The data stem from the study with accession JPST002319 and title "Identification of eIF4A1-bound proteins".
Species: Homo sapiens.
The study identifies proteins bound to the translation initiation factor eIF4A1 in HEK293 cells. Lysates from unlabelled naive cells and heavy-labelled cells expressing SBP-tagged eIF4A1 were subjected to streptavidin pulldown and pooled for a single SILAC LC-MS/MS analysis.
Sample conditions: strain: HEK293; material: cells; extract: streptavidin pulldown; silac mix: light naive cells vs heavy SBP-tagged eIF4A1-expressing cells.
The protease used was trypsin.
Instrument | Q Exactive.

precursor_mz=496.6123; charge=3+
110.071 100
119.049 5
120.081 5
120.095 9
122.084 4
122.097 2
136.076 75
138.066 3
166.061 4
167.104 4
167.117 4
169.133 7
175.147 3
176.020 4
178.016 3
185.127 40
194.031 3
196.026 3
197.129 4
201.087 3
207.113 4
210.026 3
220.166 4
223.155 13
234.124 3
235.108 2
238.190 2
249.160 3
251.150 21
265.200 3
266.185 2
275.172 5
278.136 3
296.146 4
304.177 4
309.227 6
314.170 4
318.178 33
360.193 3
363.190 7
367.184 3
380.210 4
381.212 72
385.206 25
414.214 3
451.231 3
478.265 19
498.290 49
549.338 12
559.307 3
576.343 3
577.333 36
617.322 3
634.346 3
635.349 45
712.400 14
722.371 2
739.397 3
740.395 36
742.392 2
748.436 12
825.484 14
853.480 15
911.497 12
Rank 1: R(+10.01)VDPVYIHLAER(+10.01), probability 99%
Modified residues: a heavy SILAC label on R1 and a heavy SILAC label on R12 | Mass error: -0.6 ppm | Intensity explained: 84% | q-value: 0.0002 | Stretches of unproven order: R1-V2
Ion assignments: imm H = 110.071 | imm Y = 136.076 | y1-H2O+ = 167.117 | int. PV-CO = 169.133 | y1+ = 185.127 | int. PV = 197.129 | int. AE = 201.087 | int. IH-CO = 223.155 | a2+ = 238.190 | b2-NH3+ = 249.160 | int. IH = 251.150 | b2+ = 266.185 | y2+ = 314.170 | y5++ = 318.178 | int. PVY = 360.193 | b3+ = 381.212 | y3+ = 385.206 | int. YIH = 414.214 | int. HLAE = 451.231 | b4+ = 478.265 | y4+ = 498.290 | a5+ = 549.338 | b5+ = 577.333 | y5+ = 635.349 | a6+ = 712.400 | b6+ = 740.395 | y6+ = 748.436 | a7+ = 825.484 | b7+ = 853.480 | y7+ = 911.497